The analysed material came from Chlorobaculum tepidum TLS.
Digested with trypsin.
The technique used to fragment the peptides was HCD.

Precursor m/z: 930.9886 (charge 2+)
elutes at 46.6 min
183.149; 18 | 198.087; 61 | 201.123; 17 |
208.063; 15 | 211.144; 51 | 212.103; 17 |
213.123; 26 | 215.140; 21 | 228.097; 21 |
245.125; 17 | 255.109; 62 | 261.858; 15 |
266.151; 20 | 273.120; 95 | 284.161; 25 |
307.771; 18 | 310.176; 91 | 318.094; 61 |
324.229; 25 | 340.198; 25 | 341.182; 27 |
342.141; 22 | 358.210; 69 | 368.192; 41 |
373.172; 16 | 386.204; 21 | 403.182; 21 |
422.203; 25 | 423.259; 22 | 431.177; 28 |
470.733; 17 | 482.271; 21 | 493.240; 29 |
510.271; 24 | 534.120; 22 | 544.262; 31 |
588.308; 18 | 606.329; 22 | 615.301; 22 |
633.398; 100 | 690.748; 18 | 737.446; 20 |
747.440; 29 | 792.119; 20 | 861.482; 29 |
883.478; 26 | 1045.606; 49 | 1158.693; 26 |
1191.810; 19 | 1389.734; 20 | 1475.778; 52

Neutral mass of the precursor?
1859.963 Da, found by subtracting 1.00728 from the m/z and multiplying the difference by 2.

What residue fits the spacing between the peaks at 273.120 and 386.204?
The interval measures 113.084 and matches leucine or isoleucine (L/I), residue mass 113.084.

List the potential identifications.
GSAGISDDILANNPLIYK (confidence 99%)

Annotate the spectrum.
310.176 = y_2, 423.259 = y_3, 633.398 = y_5, 747.440 = y_6, 861.482 = y_7, 1045.606 = y_9, 1158.693 = y_10, 1475.778 = y_13, 273.120 = b_4, 386.204 = b_5, 198.087 = b_3-18, 255.109 = b_4-18, 368.192 = b_5-18, 245.125 = a_4, 358.210 = a_5, 183.149 = PL-28 internal, 201.123 = IS internal, 211.144 = PL internal, 212.103 = NP internal, 318.094 = SDD internal, 324.229 = PLI internal, 373.172 = GISD internal, 431.177 = ISDD internal

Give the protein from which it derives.
DUF4136 domain-containing protein (CT1519, Q8KCA5), residues 46 to 63.

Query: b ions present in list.
b4 and b5.

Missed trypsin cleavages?
The peptide contains none.